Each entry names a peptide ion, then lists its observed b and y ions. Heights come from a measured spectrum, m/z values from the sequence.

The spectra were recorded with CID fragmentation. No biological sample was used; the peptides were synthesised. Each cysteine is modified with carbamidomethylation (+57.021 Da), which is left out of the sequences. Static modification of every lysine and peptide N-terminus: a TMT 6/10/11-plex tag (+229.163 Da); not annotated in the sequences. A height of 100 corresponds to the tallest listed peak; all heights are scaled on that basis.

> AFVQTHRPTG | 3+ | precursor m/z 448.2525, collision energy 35
177.087  2.0 y2+ | 274.140  18.0 y3+ | 284.154  32.0 y5++ | 301.207  32.0 b1+ | 334.677  19.0 y6++ | 398.707  13.0 y7++ | 430.241  100.0 y4+ | 448.241  3.0 y8++ | 457.258  6.0 b6++ | 521.775  6.0 y9++
535.309  40.0 b7++ | 547.344  74.0 b3+ | 567.300  60.0 y5+ | 583.835  4.0 b8++ | 634.359  3.0 b9++ | 668.347  63.0 y6+ | 675.403  28.0 b4+ | 776.450  12.0 b5+ | 796.406  5.0 y7+

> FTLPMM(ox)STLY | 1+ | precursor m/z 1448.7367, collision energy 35
478.286  9.0 b2+ | 591.370  48.0 b3+ | 688.423  3.0 b4+ | 819.464  18.0 b5+ | 858.374  22.0 y7+ | 966.499  10.0 b6+ | 971.458  7.0 y8+ | 1053.531  13.0 b7+ | 1072.505  9.0 y9+ | 1154.579  34.0 b8+
1267.663  100.0 b9+

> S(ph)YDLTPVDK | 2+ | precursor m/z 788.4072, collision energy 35
376.276  72.0 y1+ | 397.169  9.0 b1+ | 491.303  11.0 y2+ | 560.232  3.0 b2+ | 590.371  3.0 y3+ | 675.259  56.0 b3+ | 687.424  100.0 y4+ | 889.391  7.0 b5+ | 901.556  65.0 y6+ | 1016.583  9.0 y7+
1085.512  5.0 b7+ | 1179.646  20.0 y8+ | 1200.539  33.0 b8+

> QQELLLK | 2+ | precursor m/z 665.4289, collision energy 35
358.229  54.0 b1+ | 376.276  84.0 y1+ | 486.287  31.0 b2+ | 486.818  2.0 y6++ | 489.360  78.0 y2+ | 602.444  63.0 y3+ | 615.330  93.0 b3+ | 715.528  79.0 y4+ | 728.414  70.0 b4+ | 841.498  100.0 b5+
844.570  45.0 y5+ | 954.582  78.0 b6+ | 972.629  81.0 y6+

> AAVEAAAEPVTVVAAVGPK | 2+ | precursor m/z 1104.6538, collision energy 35
372.244  6.0 b2+ | 376.276  8.0 y1+ | 471.313  10.0 b3+ | 473.328  15.0 y2+ | 530.350  35.0 y3+ | 600.355  20.0 b4+ | 629.418  11.0 y4+ | 671.393  19.0 b5+ | 700.456  9.0 y5+ | 742.430  32.0 b6+
771.493  14.0 y6+ | 804.980  1.0 y15++ | 813.467  35.0 b7+ | 869.501  1.0 y16++ | 870.561  11.0 y7+ | 919.035  3.0 y17++ | 942.509  100.0 b8+ | 969.629  5.0 y8+ | 1039.562  5.0 b9+ | 1070.677  8.0 y9+
1138.631  6.0 b10+ | 1169.745  2.0 y10+ | 1239.678  4.0 b11+ | 1266.798  77.0 y11+ | 1338.747  4.0 b12+ | 1395.841  19.0 y12+ | 1437.815  12.0 b13+ | 1466.878  18.0 y13+ | 1508.852  9.0 b14+ | 1537.915  12.0 y14+
1579.889  10.0 b15+ | 1608.952  12.0 y15+ | 1678.958  19.0 b16+ | 1735.979  7.0 b17+ | 1737.995  7.0 y16+ | 1833.032  1.0 b18+ | 1837.063  1.0 y17+ | 1908.100  2.0 y18+

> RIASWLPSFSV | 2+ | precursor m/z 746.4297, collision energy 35
352.187  4.0 y3+ | 386.271  3.0 b1+ | 422.256  4.0 b5++ | 439.219  1.0 y4+ | 478.798  17.0 b6++ | 499.355  1.0 b2+ | 527.324  13.0 b7++ | 536.271  45.0 y5+ | 570.393  26.0 b3+ | 644.374  44.0 b9++
649.356  9.0 y6+ | 657.424  5.0 b4+ | 687.890  41.0 b10++ | 843.504  18.0 b5+ | 956.588  100.0 b6+ | 1140.673  7.0 b8+ | 1287.741  4.0 b9+

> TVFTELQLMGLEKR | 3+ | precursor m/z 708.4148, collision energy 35
266.692  28.6 y2++ | 331.218  21.4 b1+ | 430.286  28.6 b2+ | 481.786  7.1 y6++ | 532.377  14.3 y2+ | 538.328  7.1 y7++ | 577.355  28.6 b3+ | 602.358  7.1 y8++ | 658.900  100.0 y9++ | 661.419  21.4 y3+
678.402  42.8 b4+ | 723.421  7.1 y10++ | 774.503  28.6 y4+ | 807.445  57.1 b5+ | 831.525  28.6 y5+ | 847.479  50.0 y12++ | 897.013  64.3 y13++ | 920.529  21.4 b6+ | 962.565  28.6 y6+ | 975.063  57.1 b13++
1048.588  21.4 b7+ | 1075.650  14.3 y7+ | 1161.672  7.1 b8+ | 1591.860  14.3 b12+